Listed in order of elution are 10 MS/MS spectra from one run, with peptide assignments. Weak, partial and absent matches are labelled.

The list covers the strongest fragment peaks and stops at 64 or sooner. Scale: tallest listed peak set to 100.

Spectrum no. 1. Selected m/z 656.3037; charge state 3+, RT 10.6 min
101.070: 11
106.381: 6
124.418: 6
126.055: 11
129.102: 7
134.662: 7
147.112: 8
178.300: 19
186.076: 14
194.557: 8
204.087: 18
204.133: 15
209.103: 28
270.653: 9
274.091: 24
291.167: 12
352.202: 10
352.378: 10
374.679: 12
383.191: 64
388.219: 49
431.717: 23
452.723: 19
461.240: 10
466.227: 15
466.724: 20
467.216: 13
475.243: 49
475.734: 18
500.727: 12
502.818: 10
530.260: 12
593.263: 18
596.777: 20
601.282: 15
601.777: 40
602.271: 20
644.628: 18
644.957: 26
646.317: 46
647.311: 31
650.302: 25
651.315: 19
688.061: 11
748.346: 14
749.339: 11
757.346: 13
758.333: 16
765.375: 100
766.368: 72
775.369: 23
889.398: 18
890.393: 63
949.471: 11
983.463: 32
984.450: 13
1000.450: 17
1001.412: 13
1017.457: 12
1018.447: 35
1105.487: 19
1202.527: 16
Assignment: AHRGTQNPSQDQGN(deam)SPSGK
Posterior probability: 0.55
Next best: AHRGTQNPSQDQ(deam)GNSPSGK 0.40
Fragment assignments (best match):
101.070: 11 [Q immonium]
106.381: 6 [none]
124.418: 6 [none]
126.055: 11 [none]
129.102: 7 [y1-H2O]
134.662: 7 [none]
147.112: 8 [y1]
178.300: 19 [none]
186.076: 14 [none]
194.557: 8 [none]
204.087: 18 [none]
204.133: 15 [y2]
209.103: 28 [b2]
270.653: 9 [none]
274.091: 24 [none]
291.167: 12 [y3]
352.202: 10 [none]
352.378: 10 [none]
374.679: 12 [b7-NH3²⁺]
383.191: 64 [b7²⁺]
388.219: 49 [y4]
431.717: 23 [b8²⁺]
452.723: 19 [none]
461.240: 10 [none]
466.227: 15 [b9-H2O²⁺]
466.724: 20 [b9-NH3²⁺]
467.216: 13 [none]
475.243: 49 [y5]
475.734: 18 [none]
500.727: 12 [y10-H2O²⁺]
502.818: 10 [none]
530.260: 12 [b10-H2O²⁺]
593.263: 18 [y12-NH3²⁺]
596.777: 20 [b11²⁺]
601.282: 15 [none]
601.777: 40 [y12²⁺]
602.271: 20 [none]
644.628: 18 [none]
644.957: 26 [none]
646.317: 46 [none]
647.311: 31 [y7]
650.302: 25 [parent-H2O³⁺]
651.315: 19 [none]
688.061: 11 [none]
748.346: 14 [b7-NH3]
749.339: 11 [none]
757.346: 13 [y8-H2O]
758.333: 16 [y8-NH3]
765.375: 100 [b7]
766.368: 72 [none]
775.369: 23 [y8]
889.398: 18 [none]
890.393: 63 [y9]
949.471: 11 [b9]
983.463: 32 [none]
984.450: 13 [none]
1000.450: 17 [y10-H2O]
1001.412: 13 [y10-NH3]
1017.457: 12 [none]
1018.447: 35 [y10]
1105.487: 19 [y11]
1202.527: 16 [y12]

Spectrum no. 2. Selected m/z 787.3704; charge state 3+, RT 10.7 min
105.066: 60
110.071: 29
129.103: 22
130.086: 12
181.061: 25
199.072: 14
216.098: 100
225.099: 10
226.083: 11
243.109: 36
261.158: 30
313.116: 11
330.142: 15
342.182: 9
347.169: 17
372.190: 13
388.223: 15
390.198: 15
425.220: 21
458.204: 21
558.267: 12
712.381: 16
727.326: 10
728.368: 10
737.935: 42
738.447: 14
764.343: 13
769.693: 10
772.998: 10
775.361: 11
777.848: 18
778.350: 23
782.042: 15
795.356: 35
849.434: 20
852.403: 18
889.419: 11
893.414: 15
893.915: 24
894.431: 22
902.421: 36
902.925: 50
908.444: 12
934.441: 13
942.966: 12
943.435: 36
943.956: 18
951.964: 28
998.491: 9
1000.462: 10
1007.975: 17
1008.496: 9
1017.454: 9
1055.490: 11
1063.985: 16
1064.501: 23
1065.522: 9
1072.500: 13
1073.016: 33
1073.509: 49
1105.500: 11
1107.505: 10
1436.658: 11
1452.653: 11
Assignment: SQNQVTIH(ox)SQDQEHGHKENK
Posterior probability: 0.55
Fragment assignments:
105.066: 60 [none]
110.071: 29 [H immonium]
129.103: 22 [y1-H2O]
130.086: 12 [y1-NH3]
181.061: 25 [none]
199.072: 14 [b2-NH3]
216.098: 100 [b2]
225.099: 10 [none]
226.083: 11 [none]
243.109: 36 [int(QN)]
261.158: 30 [y2]
313.116: 11 [b3-NH3]
330.142: 15 [b3]
342.182: 9 [int(NQV)]
347.169: 17 [none]
372.190: 13 [y3-H2O]
388.223: 15 [none]
390.198: 15 [y3]
425.220: 21 [y7²⁺]
458.204: 21 [b4]
558.267: 12 [none]
712.381: 16 [y6]
727.326: 10 [none]
728.368: 10 [none]
737.935: 42 [none]
738.447: 14 [none]
764.343: 13 [none]
769.693: 10 [none]
772.998: 10 [none]
775.361: 11 [none]
777.848: 18 [none]
778.350: 23 [none]
782.042: 15 [none]
795.356: 35 [y13²⁺]
849.434: 20 [y7]
852.403: 18 [none]
889.419: 11 [none]
893.414: 15 [y15-H2O²⁺]
893.915: 24 [y15-NH3²⁺]
894.431: 22 [none]
902.421: 36 [y15²⁺]
902.925: 50 [y15²⁺ 13C]
908.444: 12 [none]
934.441: 13 [none]
942.966: 12 [y16-H2O²⁺]
943.435: 36 [y16-NH3²⁺]
943.956: 18 [none]
951.964: 28 [y16²⁺]
998.491: 9 [none]
1000.462: 10 [none]
1007.975: 17 [none]
1008.496: 9 [none]
1017.454: 9 [none]
1055.490: 11 [none]
1063.985: 16 [y18-H2O²⁺]
1064.501: 23 [y18-NH3²⁺]
1065.522: 9 [none]
1072.500: 13 [none]
1073.016: 33 [y18²⁺]
1073.509: 49 [y18²⁺ 13C]
1105.500: 11 [none]
1107.505: 10 [b19²⁺]
1436.658: 11 [y12]
1452.653: 11 [none]

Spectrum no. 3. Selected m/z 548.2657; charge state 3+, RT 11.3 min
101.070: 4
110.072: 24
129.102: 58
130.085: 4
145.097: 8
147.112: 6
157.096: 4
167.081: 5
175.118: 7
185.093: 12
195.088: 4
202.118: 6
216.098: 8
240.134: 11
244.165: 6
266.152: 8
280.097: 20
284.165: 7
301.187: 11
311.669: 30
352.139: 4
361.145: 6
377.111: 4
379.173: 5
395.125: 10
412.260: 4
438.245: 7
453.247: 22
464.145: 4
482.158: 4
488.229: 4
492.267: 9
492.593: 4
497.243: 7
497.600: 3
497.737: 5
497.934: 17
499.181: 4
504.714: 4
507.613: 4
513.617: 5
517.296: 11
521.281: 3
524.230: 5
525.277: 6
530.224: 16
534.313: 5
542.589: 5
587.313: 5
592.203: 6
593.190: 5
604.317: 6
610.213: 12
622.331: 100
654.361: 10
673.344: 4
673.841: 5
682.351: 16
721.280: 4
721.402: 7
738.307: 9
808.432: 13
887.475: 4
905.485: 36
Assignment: C(triox)KDSQKPSVPSHGPK
Posterior probability: 0.90
Fragment assignments:
101.070: 4 [Q immonium]
110.072: 24 [H immonium]
129.102: 58 [y1-H2O]
130.085: 4 [y1-NH3]
145.097: 8 [none]
147.112: 6 [y1]
157.096: 4 [int(PS-CO)]
167.081: 5 [int(PS-H2O)]
175.118: 7 [none]
185.093: 12 [int(PS)]
195.088: 4 [int(HG)]
202.118: 6 [none]
216.098: 8 [int(SQ)]
240.134: 11 [none]
244.165: 6 [y2]
266.152: 8 [none]
280.097: 20 [b2]
284.165: 7 [y3-NH3]
301.187: 11 [y3]
311.669: 30 [y6²⁺]
352.139: 4 [none]
361.145: 6 [b6-NH3²⁺]
377.111: 4 [b3-H2O]
379.173: 5 [int(PSHG)]
395.125: 10 [b3]
412.260: 4 [none]
438.245: 7 [y4]
453.247: 22 [y9²⁺]
464.145: 4 [b4-H2O]
482.158: 4 [b4]
488.229: 4 [none]
492.267: 9 [none]
492.593: 4 [none]
497.243: 7 [none]
497.600: 3 [none]
497.737: 5 [none]
497.934: 17 [y14³⁺]
499.181: 4 [none]
504.714: 4 [none]
507.613: 4 [none]
513.617: 5 [none]
517.296: 11 [y10²⁺]
521.281: 3 [none]
524.230: 5 [none]
525.277: 6 [y5]
530.224: 16 [none]
534.313: 5 [none]
542.589: 5 [parent-NH3³⁺]
587.313: 5 [none]
592.203: 6 [b5-H2O]
593.190: 5 [b5-NH3]
604.317: 6 [y6-H2O]
610.213: 12 [b5]
622.331: 100 [y6]
654.361: 10 [none]
673.344: 4 [y13-H2O²⁺]
673.841: 5 [y13-NH3²⁺]
682.351: 16 [y13²⁺]
721.280: 4 [b6-NH3]
721.402: 7 [y7]
738.307: 9 [b6]
808.432: 13 [y8]
887.475: 4 [y9-H2O]
905.485: 36 [y9]

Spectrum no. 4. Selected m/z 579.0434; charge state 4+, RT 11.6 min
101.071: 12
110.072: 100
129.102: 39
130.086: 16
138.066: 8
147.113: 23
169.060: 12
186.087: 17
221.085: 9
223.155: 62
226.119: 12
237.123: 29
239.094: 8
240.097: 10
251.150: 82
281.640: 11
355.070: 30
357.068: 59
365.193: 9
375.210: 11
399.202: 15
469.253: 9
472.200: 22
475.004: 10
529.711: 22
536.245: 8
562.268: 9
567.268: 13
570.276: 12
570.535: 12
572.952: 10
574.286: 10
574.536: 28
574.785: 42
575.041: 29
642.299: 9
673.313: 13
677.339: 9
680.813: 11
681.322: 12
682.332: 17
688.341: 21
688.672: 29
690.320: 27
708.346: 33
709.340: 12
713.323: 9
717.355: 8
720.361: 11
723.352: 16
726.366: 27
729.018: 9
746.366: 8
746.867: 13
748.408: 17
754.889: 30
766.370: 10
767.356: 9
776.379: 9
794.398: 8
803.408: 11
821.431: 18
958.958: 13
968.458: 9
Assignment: HLGGSQQLLH(ox)NKQEGRDHDK
Posterior probability: 0.25
Next best: HLGGSQQLLHNKQEGRDH(ox)DK 0.10
Fragment assignments (best match):
101.071: 12 [Q immonium]
110.072: 100 [H immonium]
129.102: 39 [y1-H2O]
130.086: 16 [y1-NH3]
138.066: 8 [none]
147.113: 23 [y1]
169.060: 12 [none]
186.087: 17 [none]
221.085: 9 [none]
223.155: 62 [a2]
226.119: 12 [none]
237.123: 29 [none]
239.094: 8 [none]
240.097: 10 [none]
251.150: 82 [b2]
281.640: 11 [b6-H2O²⁺]
355.070: 30 [none]
357.068: 59 [none]
365.193: 9 [b4]
375.210: 11 [none]
399.202: 15 [y3]
469.253: 9 [none]
472.200: 22 [none]
475.004: 10 [none]
529.711: 22 [none]
536.245: 8 [none]
562.268: 9 [b6-H2O]
567.268: 13 [none]
570.276: 12 [none]
570.535: 12 [none]
572.952: 10 [none]
574.286: 10 [none]
574.536: 28 [parent-H2O⁴⁺]
574.785: 42 [parent-NH3⁴⁺]
575.041: 29 [parent-NH3⁴⁺ 13C]
642.299: 9 [none]
673.313: 13 [none]
677.339: 9 [none]
680.813: 11 [none]
681.322: 12 [y11-H2O²⁺]
682.332: 17 [none]
688.341: 21 [y18³⁺]
688.672: 29 [y18³⁺ 13C]
690.320: 27 [y11²⁺]
708.346: 33 [b7]
709.340: 12 [y6-H2O]
713.323: 9 [none]
717.355: 8 [none]
720.361: 11 [none]
723.352: 16 [none]
726.366: 27 [none]
729.018: 9 [none]
746.366: 8 [none]
746.867: 13 [y12²⁺]
748.408: 17 [none]
754.889: 30 [none]
766.370: 10 [none]
767.356: 9 [none]
776.379: 9 [none]
794.398: 8 [y13-H2O²⁺]
803.408: 11 [y13²⁺]
821.431: 18 [b8]
958.958: 13 [none]
968.458: 9 [none]

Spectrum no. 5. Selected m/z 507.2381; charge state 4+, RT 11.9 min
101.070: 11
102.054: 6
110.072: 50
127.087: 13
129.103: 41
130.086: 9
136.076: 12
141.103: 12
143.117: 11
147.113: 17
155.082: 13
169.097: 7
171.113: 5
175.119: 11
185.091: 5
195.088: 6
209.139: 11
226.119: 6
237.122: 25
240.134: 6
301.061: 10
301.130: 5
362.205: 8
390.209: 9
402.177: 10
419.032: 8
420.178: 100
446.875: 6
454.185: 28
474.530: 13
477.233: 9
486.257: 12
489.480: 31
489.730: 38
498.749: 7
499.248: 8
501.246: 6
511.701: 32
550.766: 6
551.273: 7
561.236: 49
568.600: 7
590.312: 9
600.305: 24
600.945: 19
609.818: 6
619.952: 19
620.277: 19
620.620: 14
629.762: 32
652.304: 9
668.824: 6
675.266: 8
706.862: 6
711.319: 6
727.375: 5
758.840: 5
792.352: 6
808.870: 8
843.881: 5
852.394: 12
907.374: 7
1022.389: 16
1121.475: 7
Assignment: APGPSTC(cam)QKEN(deam)QHLDSQK
Posterior probability: 0.35
Next best: APGPSTC(cam)Q(deam)KENQHLDSQK 0.30; APGPSTC(cam)QKENQ(deam)HLDSQK 0.30
Fragment assignments (best match):
101.070: 11 [Q immonium]
102.054: 6 [E immonium]
110.072: 50 [H immonium]
127.087: 13 [none]
129.103: 41 [y1-H2O]
130.086: 9 [y1-NH3]
136.076: 12 [none]
141.103: 12 [a2]
143.117: 11 [none]
147.113: 17 [y1]
155.082: 13 [none]
169.097: 7 [b2]
171.113: 5 [none]
175.119: 11 [none]
185.091: 5 [none]
195.088: 6 [none]
209.139: 11 [none]
226.119: 6 [b3]
237.122: 25 [none]
240.134: 6 [none]
301.061: 10 [none]
301.130: 5 [none]
362.205: 8 [y3]
390.209: 9 [none]
402.177: 10 [none]
419.032: 8 [none]
420.178: 100 [none]
446.875: 6 [none]
454.185: 28 [none]
474.530: 13 [none]
477.233: 9 [y4]
486.257: 12 [none]
489.480: 31 [y17⁴⁺]
489.730: 38 [y17⁴⁺ 13C]
498.749: 7 [none]
499.248: 8 [none]
501.246: 6 [none]
511.701: 32 [none]
550.766: 6 [none]
551.273: 7 [none]
561.236: 49 [none]
568.600: 7 [y14³⁺]
590.312: 9 [y5]
600.305: 24 [none]
600.945: 19 [y15³⁺]
609.818: 6 [none]
619.952: 19 [y16³⁺]
620.277: 19 [none]
620.620: 14 [none]
629.762: 32 [none]
652.304: 9 [y17³⁺]
668.824: 6 [none]
675.266: 8 [none]
706.862: 6 [none]
711.319: 6 [none]
727.375: 5 [y6]
758.840: 5 [none]
792.352: 6 [none]
808.870: 8 [y13²⁺]
843.881: 5 [y14-NH3²⁺]
852.394: 12 [y14²⁺]
907.374: 7 [none]
1022.389: 16 [none]
1121.475: 7 [none]

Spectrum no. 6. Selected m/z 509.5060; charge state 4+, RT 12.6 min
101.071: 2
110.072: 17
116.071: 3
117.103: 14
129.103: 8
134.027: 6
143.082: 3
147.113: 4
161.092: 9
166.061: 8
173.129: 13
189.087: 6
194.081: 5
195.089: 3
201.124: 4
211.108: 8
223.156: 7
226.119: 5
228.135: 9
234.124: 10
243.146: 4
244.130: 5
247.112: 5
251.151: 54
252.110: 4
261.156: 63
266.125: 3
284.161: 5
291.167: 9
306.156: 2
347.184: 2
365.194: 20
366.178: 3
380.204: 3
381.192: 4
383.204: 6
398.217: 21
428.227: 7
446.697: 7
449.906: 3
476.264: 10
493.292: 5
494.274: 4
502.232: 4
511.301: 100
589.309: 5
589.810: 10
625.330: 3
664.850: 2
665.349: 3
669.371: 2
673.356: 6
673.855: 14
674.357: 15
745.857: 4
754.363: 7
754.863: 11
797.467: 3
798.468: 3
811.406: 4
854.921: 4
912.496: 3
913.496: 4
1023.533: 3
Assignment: VQTSLC(cam)PAHQ(deam)DKLQHGSK
Posterior probability: 0.75
Fragment assignments:
101.071: 2 [Q immonium]
110.072: 17 [H immonium]
116.071: 3 [none]
117.103: 14 [none]
129.103: 8 [y1-H2O]
134.027: 6 [none]
143.082: 3 [none]
147.113: 4 [y1]
161.092: 9 [none]
166.061: 8 [none]
173.129: 13 [none]
189.087: 6 [none]
194.081: 5 [none]
195.089: 3 [none]
201.124: 4 [none]
211.108: 8 [b2-NH3]
223.156: 7 [none]
226.119: 5 [none]
228.135: 9 [b2]
234.124: 10 [none]
243.146: 4 [none]
244.130: 5 [none]
247.112: 5 [none]
251.151: 54 [none]
252.110: 4 [none]
261.156: 63 [none]
266.125: 3 [none]
284.161: 5 [none]
291.167: 9 [y3]
306.156: 2 [none]
347.184: 2 [none]
365.194: 20 [none]
366.178: 3 [none]
380.204: 3 [none]
381.192: 4 [none]
383.204: 6 [none]
398.217: 21 [none]
428.227: 7 [y4]
446.697: 7 [none]
449.906: 3 [none]
476.264: 10 [none]
493.292: 5 [none]
494.274: 4 [none]
502.232: 4 [none]
511.301: 100 [none]
589.309: 5 [none]
589.810: 10 [y10²⁺]
625.330: 3 [y11²⁺]
664.850: 2 [y12-H2O²⁺]
665.349: 3 [y12-H2O²⁺ 13C]
669.371: 2 [y6]
673.356: 6 [none]
673.855: 14 [y12²⁺]
674.357: 15 [y12²⁺ 13C]
745.857: 4 [none]
754.363: 7 [none]
754.863: 11 [none]
797.467: 3 [y7]
798.468: 3 [none]
811.406: 4 [none]
854.921: 4 [none]
912.496: 3 [y8]
913.496: 4 [none]
1023.533: 3 [y9-H2O]

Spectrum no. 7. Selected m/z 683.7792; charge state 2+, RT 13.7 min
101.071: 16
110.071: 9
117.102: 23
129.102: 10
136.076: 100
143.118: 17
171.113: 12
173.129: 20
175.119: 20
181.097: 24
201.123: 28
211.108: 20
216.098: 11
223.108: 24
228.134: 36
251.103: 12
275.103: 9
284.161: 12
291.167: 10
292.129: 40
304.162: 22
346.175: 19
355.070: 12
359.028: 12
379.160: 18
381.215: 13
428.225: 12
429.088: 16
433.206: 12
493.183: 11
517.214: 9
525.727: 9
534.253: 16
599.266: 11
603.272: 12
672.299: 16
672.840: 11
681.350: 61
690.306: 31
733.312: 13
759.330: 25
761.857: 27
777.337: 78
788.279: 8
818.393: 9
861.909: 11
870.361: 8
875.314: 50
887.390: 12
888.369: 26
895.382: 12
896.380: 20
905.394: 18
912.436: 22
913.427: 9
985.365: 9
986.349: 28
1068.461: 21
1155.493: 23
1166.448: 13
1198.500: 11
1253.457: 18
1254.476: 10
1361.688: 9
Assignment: ISYQSSS(ph)TEER
Posterior probability: 0.90
Next best: ISYQSS(ph)STEER 0.10
Fragment assignments (best match):
101.071: 16 [Q immonium]
110.071: 9 [none]
117.102: 23 [none]
129.102: 10 [none]
136.076: 100 [Y immonium]
143.118: 17 [none]
171.113: 12 [none]
173.129: 20 [a2]
175.119: 20 [y1]
181.097: 24 [none]
201.123: 28 [b2]
211.108: 20 [none]
216.098: 11 [int(QS)]
223.108: 24 [int(SY-CO)]
228.134: 36 [none]
251.103: 12 [int(SY)]
275.103: 9 [none]
284.161: 12 [none]
291.167: 10 [none]
292.129: 40 [int(YQ)]
304.162: 22 [y2]
346.175: 19 [b3-H2O]
355.070: 12 [none]
359.028: 12 [none]
379.160: 18 [int(SYQ)]
381.215: 13 [none]
428.225: 12 [none]
429.088: 16 [none]
433.206: 12 [y3]
493.183: 11 [y8-H2O²⁺]
517.214: 9 [none]
525.727: 9 [none]
534.253: 16 [y4]
599.266: 11 [none]
603.272: 12 [y5-H3PO4]
672.299: 16 [none]
672.840: 11 [none]
681.350: 61 [none]
690.306: 31 [y6-H3PO4]
733.312: 13 [none]
759.330: 25 [none]
761.857: 27 [none]
777.337: 78 [y7-H3PO4]
788.279: 8 [y6]
818.393: 9 [none]
861.909: 11 [none]
870.361: 8 [none]
875.314: 50 [y7]
887.390: 12 [none]
888.369: 26 [none]
895.382: 12 [none]
896.380: 20 [none]
905.394: 18 [y8-H3PO4]
912.436: 22 [none]
913.427: 9 [none]
985.365: 9 [y8-H2O]
986.349: 28 [y8-NH3]
1068.461: 21 [y9-H3PO4]
1155.493: 23 [y10-H3PO4]
1166.448: 13 [y9]
1198.500: 11 [none]
1253.457: 18 [y10]
1254.476: 10 [none]
1361.688: 9 [none]

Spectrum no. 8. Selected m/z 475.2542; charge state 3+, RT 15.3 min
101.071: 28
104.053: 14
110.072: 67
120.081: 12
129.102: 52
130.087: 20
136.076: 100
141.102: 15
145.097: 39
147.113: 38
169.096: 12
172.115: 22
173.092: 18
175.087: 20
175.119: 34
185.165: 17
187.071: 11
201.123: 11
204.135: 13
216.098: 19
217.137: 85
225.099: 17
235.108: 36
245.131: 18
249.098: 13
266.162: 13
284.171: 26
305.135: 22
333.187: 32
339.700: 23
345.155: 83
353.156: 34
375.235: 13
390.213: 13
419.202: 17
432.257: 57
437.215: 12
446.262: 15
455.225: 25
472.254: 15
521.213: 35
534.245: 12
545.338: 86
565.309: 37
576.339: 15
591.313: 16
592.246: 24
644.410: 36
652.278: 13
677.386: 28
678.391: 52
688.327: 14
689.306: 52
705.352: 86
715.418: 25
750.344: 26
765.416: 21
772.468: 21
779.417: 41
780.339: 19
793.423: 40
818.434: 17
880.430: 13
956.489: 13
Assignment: HSQPW(ox)QVLVASR
Posterior probability: 0.70
Fragment assignments:
101.071: 28 [Q immonium]
104.053: 14 [none]
110.072: 67 [H immonium]
120.081: 12 [none]
129.102: 52 [none]
130.087: 20 [none]
136.076: 100 [none]
141.102: 15 [none]
145.097: 39 [none]
147.113: 38 [none]
169.096: 12 [none]
172.115: 22 [none]
173.092: 18 [none]
175.087: 20 [none]
175.119: 34 [y1]
185.165: 17 [none]
187.071: 11 [none]
201.123: 11 [none]
204.135: 13 [none]
216.098: 19 [none]
217.137: 85 [none]
225.099: 17 [b2]
235.108: 36 [none]
245.131: 18 [none]
249.098: 13 [none]
266.162: 13 [none]
284.171: 26 [none]
305.135: 22 [none]
333.187: 32 [y3]
339.700: 23 [none]
345.155: 83 [none]
353.156: 34 [b3]
375.235: 13 [none]
390.213: 13 [none]
419.202: 17 [none]
432.257: 57 [y4]
437.215: 12 [none]
446.262: 15 [none]
455.225: 25 [none]
472.254: 15 [none]
521.213: 35 [none]
534.245: 12 [none]
545.338: 86 [y5]
565.309: 37 [none]
576.339: 15 [none]
591.313: 16 [none]
592.246: 24 [none]
644.410: 36 [y6]
652.278: 13 [b5]
677.386: 28 [none]
678.391: 52 [none]
688.327: 14 [none]
689.306: 52 [none]
705.352: 86 [none]
715.418: 25 [none]
750.344: 26 [none]
765.416: 21 [none]
772.468: 21 [y7]
779.417: 41 [none]
780.339: 19 [b6]
793.423: 40 [none]
818.434: 17 [none]
880.430: 13 [none]
956.489: 13 [none]

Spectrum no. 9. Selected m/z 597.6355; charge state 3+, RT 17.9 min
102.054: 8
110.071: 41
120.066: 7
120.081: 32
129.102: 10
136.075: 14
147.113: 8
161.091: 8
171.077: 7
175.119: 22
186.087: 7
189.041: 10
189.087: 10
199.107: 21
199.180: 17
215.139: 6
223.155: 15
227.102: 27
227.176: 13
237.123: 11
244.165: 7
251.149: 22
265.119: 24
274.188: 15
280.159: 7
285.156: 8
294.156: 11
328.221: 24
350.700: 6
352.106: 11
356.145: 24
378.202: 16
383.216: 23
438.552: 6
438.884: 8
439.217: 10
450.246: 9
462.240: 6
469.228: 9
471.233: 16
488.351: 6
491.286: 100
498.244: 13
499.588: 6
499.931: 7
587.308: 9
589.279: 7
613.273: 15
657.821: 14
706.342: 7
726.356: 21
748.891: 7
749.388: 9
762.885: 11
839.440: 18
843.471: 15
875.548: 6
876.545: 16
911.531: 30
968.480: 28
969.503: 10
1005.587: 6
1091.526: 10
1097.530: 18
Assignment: HLAQHLNNDRN(deam)PLFT
Posterior probability: 0.40
Next best: HLAQHLN(deam)NDRNPLFT 0.35; HLAQHLNN(deam)DRNPLFT 0.25
Fragment assignments (best match):
102.054: 8 [y1-H2O]
110.071: 41 [H immonium]
120.066: 7 [y1]
120.081: 32 [F immonium]
129.102: 10 [none]
136.075: 14 [none]
147.113: 8 [none]
161.091: 8 [none]
171.077: 7 [none]
175.119: 22 [none]
186.087: 7 [none]
189.041: 10 [none]
189.087: 10 [none]
199.107: 21 [none]
199.180: 17 [none]
215.139: 6 [none]
223.155: 15 [a2]
227.102: 27 [none]
227.176: 13 [none]
237.123: 11 [none]
244.165: 7 [none]
251.149: 22 [b2]
265.119: 24 [none]
274.188: 15 [none]
280.159: 7 [none]
285.156: 8 [b5-H2O²⁺]
294.156: 11 [b5²⁺]
328.221: 24 [none]
350.700: 6 [b6²⁺]
352.106: 11 [none]
356.145: 24 [none]
378.202: 16 [none]
383.216: 23 [none]
438.552: 6 [none]
438.884: 8 [none]
439.217: 10 [none]
450.246: 9 [b4]
462.240: 6 [none]
469.228: 9 [none]
471.233: 16 [none]
488.351: 6 [none]
491.286: 100 [none]
498.244: 13 [none]
499.588: 6 [none]
499.931: 7 [none]
587.308: 9 [b5]
589.279: 7 [none]
613.273: 15 [none]
657.821: 14 [b11²⁺]
706.342: 7 [b12²⁺]
726.356: 21 [y12-H2O²⁺]
748.891: 7 [none]
749.388: 9 [none]
762.885: 11 [b13²⁺]
839.440: 18 [none]
843.471: 15 [none]
875.548: 6 [none]
876.545: 16 [none]
911.531: 30 [none]
968.480: 28 [none]
969.503: 10 [none]
1005.587: 6 [none]
1091.526: 10 [y9]
1097.530: 18 [none]

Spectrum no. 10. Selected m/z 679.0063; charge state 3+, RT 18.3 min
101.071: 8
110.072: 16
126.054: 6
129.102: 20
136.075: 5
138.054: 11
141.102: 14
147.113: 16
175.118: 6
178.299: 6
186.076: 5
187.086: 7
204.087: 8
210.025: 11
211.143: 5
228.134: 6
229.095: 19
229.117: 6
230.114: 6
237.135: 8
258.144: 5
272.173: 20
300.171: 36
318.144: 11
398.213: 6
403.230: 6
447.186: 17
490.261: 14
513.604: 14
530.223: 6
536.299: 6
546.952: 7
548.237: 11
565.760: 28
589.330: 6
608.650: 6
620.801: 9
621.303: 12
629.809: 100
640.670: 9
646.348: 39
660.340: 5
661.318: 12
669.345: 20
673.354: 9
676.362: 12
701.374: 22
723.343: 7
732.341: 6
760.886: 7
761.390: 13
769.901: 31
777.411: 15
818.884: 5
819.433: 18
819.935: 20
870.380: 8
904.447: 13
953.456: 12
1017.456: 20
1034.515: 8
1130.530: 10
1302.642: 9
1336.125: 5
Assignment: LWVHGLS(ph)KEQTSVSGAQK
Posterior probability: 0.90
Fragment assignments:
101.071: 8 [Q immonium]
110.072: 16 [H immonium]
126.054: 6 [none]
129.102: 20 [y1-H2O]
136.075: 5 [none]
138.054: 11 [none]
141.102: 14 [none]
147.113: 16 [y1]
175.118: 6 [none]
178.299: 6 [none]
186.076: 5 [none]
187.086: 7 [none]
204.087: 8 [none]
210.025: 11 [none]
211.143: 5 [none]
228.134: 6 [none]
229.095: 19 [none]
229.117: 6 [none]
230.114: 6 [int(QT)]
237.135: 8 [int(VH)]
258.144: 5 [y2-NH3]
272.173: 20 [a2]
300.171: 36 [b2]
318.144: 11 [none]
398.213: 6 [none]
403.230: 6 [y4]
447.186: 17 [none]
490.261: 14 [y5]
513.604: 14 [none]
530.223: 6 [none]
536.299: 6 [b4]
546.952: 7 [none]
548.237: 11 [none]
565.760: 28 [none]
589.330: 6 [y6]
608.650: 6 [none]
620.801: 9 [b10-H2O²⁺]
621.303: 12 [b10-H2O²⁺ 13C]
629.809: 100 [b10²⁺]
640.670: 9 [none]
646.348: 39 [parent-H3PO4³⁺]
660.340: 5 [none]
661.318: 12 [none]
669.345: 20 [none]
673.354: 9 [none]
676.362: 12 [y7]
701.374: 22 [y14-H3PO4²⁺]
723.343: 7 [none]
732.341: 6 [none]
760.886: 7 [none]
761.390: 13 [none]
769.901: 31 [y15-H3PO4²⁺]
777.411: 15 [y8]
818.884: 5 [y15²⁺]
819.433: 18 [y16-H3PO4²⁺]
819.935: 20 [y16-H3PO4²⁺ 13C]
870.380: 8 [none]
904.447: 13 [none]
953.456: 12 [none]
1017.456: 20 [none]
1034.515: 8 [y10]
1130.530: 10 [b9]
1302.642: 9 [none]
1336.125: 5 [none]

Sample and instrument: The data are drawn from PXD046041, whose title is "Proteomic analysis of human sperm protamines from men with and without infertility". The origin of the sample is Homo sapiens. Sample details: material: sperm; extract: acid-extracted protamines, gel bands of protamine 1 and 2. Digestion protease: trypsin. The data come from Orbitrap Fusion Lumos.